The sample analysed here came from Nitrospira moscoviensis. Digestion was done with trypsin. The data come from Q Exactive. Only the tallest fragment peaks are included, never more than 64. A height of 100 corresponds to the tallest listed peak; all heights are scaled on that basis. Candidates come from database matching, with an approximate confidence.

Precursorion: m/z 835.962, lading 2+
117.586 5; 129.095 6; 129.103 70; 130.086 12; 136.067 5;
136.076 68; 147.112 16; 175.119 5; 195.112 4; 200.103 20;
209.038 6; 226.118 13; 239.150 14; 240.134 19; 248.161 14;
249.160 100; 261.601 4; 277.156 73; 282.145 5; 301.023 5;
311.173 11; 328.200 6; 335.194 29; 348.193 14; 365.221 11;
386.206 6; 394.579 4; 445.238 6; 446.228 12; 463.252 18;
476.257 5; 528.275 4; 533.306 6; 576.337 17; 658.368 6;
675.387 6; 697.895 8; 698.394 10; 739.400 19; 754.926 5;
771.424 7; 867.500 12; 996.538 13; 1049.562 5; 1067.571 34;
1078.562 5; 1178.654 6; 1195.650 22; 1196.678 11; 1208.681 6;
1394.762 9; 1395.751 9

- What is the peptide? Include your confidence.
  #1 YIAQKAEKYLQSTK (99%)

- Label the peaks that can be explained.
  129.103: y1-H2O, 130.086: y1-NH3, 136.076: immonium Y, 147.112: y1, 200.103: int(AQ), 248.161: y2, 249.160: a2, 277.156: b2, 328.200: int(AQK), 335.194: y3, 348.193: b3, 445.238: y4-H2O, 446.228: y4-NH3, 463.252: y4, 476.257: b4, 533.306: int(KYLQ), 576.337: y5, 658.368: b6-NH3, 675.387: b6, 697.895: y12^2, 698.394: y12^2 13C, 739.400: y6, 867.500: y7, 996.538: y8, 1049.562: y9-H2O, 1067.571: y9, 1078.562: b9-NH3, 1178.654: y10-NH3, 1195.650: y10, 1208.681: b10, 1394.762: y12

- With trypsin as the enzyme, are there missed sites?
  2 (after K5 and K8).

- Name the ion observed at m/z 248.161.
  At m/z 248.161 the ion is y2, which denotes the last 2 residues (TK), charge 1+.

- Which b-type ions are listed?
  b2, b3, b4, b6 and b10.

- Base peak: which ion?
  That peak, m/z 249.160, is a2: the first 2 residues (YI), charge 1+, minus CO.